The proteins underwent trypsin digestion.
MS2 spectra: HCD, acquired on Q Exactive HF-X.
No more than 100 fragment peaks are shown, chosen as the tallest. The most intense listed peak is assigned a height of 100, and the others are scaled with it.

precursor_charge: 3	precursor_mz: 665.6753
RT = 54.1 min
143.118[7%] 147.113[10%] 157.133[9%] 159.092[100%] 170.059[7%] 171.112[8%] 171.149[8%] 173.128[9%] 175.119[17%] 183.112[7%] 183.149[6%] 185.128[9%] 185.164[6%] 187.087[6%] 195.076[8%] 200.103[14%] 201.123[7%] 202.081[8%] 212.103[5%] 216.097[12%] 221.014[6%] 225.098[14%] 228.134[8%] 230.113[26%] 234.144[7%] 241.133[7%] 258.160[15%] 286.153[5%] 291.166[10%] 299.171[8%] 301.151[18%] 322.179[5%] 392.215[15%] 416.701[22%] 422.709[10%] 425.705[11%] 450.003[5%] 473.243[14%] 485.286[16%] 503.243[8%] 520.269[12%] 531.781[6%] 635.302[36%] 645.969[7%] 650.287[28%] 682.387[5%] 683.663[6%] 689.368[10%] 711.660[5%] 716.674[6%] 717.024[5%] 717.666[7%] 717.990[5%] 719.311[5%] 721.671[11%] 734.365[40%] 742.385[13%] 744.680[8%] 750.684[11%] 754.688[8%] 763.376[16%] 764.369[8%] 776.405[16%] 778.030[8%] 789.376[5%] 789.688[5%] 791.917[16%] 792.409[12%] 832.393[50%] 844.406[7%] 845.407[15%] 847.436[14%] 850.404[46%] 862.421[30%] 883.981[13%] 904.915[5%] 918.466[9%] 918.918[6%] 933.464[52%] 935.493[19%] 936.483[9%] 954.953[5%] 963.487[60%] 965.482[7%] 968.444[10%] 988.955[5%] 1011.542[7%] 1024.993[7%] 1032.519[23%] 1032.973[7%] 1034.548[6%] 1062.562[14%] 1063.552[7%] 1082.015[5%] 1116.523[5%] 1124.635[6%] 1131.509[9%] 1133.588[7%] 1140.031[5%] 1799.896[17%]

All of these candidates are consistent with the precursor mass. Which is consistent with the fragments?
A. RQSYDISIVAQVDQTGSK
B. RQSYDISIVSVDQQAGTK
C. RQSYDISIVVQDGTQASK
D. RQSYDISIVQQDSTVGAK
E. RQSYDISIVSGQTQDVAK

A, which is RQSYDISIVAQVDQTGSK. How many b and y ions does each candidate match? 18 for A, 10 for B, 11 for C, 10 for D and 10 for E.

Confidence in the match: 0.99
Annotation:
* 143.118 = internal VA-CO
* 147.113 = y1
* 171.112 = internal VA
* 173.128 = internal IS-CO
* 183.112 = internal IS-H2O
* 200.103 = internal AQ
* 201.123 = internal IS
* 212.103 = internal QT-H2O
* 216.097 = internal QS
* 228.134 = internal QV
* 230.113 = internal QT
* 234.144 = y2
* 291.166 = y3
* 299.171 = internal VAQ
* 392.215 = y4
* 416.701 = b7-H2O 2+
* 422.709 = y8-H2O 2+
* 425.705 = b7 2+
* 473.243 = b8-H2O 2+
* 503.243 = y5-NH3
* 520.269 = y5
* 531.781 = b9 2+
* 635.302 = y6
* 650.287 = b5
* 734.365 = y7
* 763.376 = b6
* 832.393 = b7-H2O
* 844.406 = y8-H2O
* 845.407 = y8-NH3
* 850.404 = b7
* 862.421 = y8
* 933.464 = y9
* 935.493 = a8
* 963.487 = b8
* 1032.519 = y10
* 1062.562 = b9
* 1133.588 = b10